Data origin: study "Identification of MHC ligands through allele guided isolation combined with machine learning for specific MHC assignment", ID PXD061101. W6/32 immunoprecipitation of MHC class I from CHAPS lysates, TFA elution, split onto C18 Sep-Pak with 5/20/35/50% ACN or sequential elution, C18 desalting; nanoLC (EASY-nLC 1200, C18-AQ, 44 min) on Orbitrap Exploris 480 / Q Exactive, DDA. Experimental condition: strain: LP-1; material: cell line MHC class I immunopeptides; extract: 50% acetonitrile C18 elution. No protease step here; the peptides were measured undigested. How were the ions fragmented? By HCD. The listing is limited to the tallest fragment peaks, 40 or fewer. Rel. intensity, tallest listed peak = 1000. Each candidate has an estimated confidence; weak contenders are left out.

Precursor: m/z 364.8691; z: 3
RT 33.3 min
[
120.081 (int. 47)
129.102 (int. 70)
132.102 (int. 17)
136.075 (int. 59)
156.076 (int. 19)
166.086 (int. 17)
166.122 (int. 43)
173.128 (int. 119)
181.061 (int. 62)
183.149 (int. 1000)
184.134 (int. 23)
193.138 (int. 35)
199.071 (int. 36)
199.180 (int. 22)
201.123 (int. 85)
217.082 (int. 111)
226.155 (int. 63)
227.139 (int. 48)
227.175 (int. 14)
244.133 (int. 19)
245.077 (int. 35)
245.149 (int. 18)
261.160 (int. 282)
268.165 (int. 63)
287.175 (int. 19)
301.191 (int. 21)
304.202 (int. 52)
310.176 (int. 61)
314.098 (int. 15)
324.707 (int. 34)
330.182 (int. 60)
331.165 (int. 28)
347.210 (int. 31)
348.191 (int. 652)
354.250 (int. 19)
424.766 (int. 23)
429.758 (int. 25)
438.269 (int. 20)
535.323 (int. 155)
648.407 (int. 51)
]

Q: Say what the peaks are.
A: imm. Y = 136.075, a2 = 217.082, b2 = 245.077, y4 2+ = 268.165, y2 = 310.176, b3-H2O = 314.098, y5 2+ = 324.707, y7 2+ = 424.766, y3 = 438.269, y4 = 535.323, y5 = 648.407

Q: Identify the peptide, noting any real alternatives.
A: DESIIPKKY (very strong)

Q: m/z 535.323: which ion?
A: The signal at m/z 535.323 is annotated y4: the last 4 residues (PKKY), charge 1+.

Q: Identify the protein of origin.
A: BTB/POZ domain-containing protein 7 (BTBD7, Q9P203), residues 316 to 324.

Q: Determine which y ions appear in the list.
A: y2, y3, y4, y5 and y7.